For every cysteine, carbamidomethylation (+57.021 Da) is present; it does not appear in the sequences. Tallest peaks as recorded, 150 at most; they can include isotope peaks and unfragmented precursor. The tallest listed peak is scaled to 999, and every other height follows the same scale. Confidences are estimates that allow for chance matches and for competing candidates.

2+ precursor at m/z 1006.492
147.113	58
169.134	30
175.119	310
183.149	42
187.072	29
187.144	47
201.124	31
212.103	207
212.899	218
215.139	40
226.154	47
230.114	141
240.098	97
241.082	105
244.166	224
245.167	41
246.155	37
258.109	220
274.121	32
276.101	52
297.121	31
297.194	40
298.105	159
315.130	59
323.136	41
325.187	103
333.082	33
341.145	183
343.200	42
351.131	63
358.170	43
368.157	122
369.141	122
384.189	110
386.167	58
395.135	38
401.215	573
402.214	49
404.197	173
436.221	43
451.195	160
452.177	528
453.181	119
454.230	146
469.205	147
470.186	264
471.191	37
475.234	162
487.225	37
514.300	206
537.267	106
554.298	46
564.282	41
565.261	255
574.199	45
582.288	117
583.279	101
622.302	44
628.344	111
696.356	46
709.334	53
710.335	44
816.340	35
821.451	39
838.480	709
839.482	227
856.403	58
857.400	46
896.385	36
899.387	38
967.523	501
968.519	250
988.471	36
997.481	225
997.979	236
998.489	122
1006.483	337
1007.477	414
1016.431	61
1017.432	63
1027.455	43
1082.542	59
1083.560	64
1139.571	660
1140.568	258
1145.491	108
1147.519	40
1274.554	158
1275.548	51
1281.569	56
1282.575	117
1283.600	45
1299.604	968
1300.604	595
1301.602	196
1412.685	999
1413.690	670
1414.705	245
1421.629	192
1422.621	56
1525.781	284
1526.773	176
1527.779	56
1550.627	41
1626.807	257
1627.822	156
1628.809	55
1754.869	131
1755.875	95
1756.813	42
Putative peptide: QEGATILCGDEPLNLPER
Match confidence: almost certain, 99%
Mods: only the fixed ones
Calculated monoisotopic mass: 2010.9681 Da
Intensity explained: 69%
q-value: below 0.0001
Observed mass: 2010.969 Da
Stretches of unproven order: Q1-E2, P12-L13, P16-E17
Annotated peaks:
  1412.685 y(12)
  1299.604 y(11)
  838.480 y(7)
  1413.690 y(12) M+1
  1139.571 y(10)
  1300.604 y(11) M+1
  401.215 y(3)
  967.523 y(8)
  175.119 y(1)
  1525.781 y(13)
  470.186 b(5)-17
  1140.568 y(10) M+1
  1626.807 y(14)
  968.519 y(8) M+1
  1414.705 y(12) M+2
  997.979 p-18^2 M+1
  839.482 y(7) M+1
  997.481 p-18^2
  258.109 b(2)
  514.300 y(4)
  1301.602 y(11) M+2
  1526.773 y(13) M+1
  298.105 b(3)-17
  1627.822 y(14) M+1
  469.205 b(5)-18
  454.230 int. EPLN
  230.114 a(2)
  1754.869 y(16)
  369.141 b(4)-17
  998.489 p-18^2 M+2
  368.157 b(4)-18
  582.288 b(6)-18
  1282.575 y(11)-17
  628.344 y(5)
  384.189 y(3)-17
  241.082 b(2)-17
  325.187 int. PLN
  583.279 b(6)-17
  240.098 b(2)-18
  1755.875 y(16) M+1
  315.130 b(3)
  1082.542 y(9)
  386.167 b(4)
  1527.779 y(13) M+2
  402.214 y(3) M+1
  187.144 int. TI-28
  696.356 b(7)-17
  1027.455 b(10)-18
  343.200 int. GATI
  215.139 int. TI
  821.451 y(7)-17
  471.191 b(5)-17 M+1
  274.121 int. LC
  297.121 b(3)-18
  187.072 int. EG

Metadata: Species of origin: Dreissena polymorpha. The digest was prepared with trypsin. The experiment used Q Exactive as its mass spectrometer.